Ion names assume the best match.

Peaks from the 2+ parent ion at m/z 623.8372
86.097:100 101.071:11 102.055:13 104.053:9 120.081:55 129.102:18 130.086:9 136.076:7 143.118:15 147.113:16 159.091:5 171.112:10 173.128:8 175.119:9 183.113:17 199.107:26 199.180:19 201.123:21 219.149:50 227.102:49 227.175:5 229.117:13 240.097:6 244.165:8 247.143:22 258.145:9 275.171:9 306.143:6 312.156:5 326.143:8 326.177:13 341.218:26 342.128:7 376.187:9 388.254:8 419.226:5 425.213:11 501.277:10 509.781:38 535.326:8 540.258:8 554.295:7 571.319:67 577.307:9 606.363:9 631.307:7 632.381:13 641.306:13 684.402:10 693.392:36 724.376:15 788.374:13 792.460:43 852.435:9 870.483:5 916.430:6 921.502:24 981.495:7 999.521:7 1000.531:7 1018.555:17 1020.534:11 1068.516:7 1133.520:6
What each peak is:
mz,ion
147.113,y1+ +K
275.171,y2+ +Q
388.254,y3+ +L
535.326,y4+ +F
606.363,y5+ +A
693.392,y6+ +S
792.460,y7+ +V
921.502,y8+ +E
1018.555,y9+ +P
509.781,y9++
229.117,b2+ +ID
129.102,y1-H2O+
130.086,y1-NH3+
258.145,y2-NH3+
201.123,a2+
199.107,int PE-CO
227.102,int PE
306.143,int SAF
342.128,int DPE
419.226,int SAFL
631.307,int PEVSAF
86.097,imm L/I
101.071,imm Q
102.055,imm E
120.081,imm F
Best hit: IDPEVSAFLQK (confidence 0.99)
Precursor mass error: -0.5 ppm
Matched intensity: 53%
Bonds covered: 9 of 10

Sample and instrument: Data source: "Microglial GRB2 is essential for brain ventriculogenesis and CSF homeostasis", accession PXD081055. The sample is from Mus musculus. Sample conditions: material: whole brain; genotype: wild type (Grb2 fl/fl control). Proteolysis was carried out with trypsin. Fragmentation: HCD; instrument: Q Exactive Plus.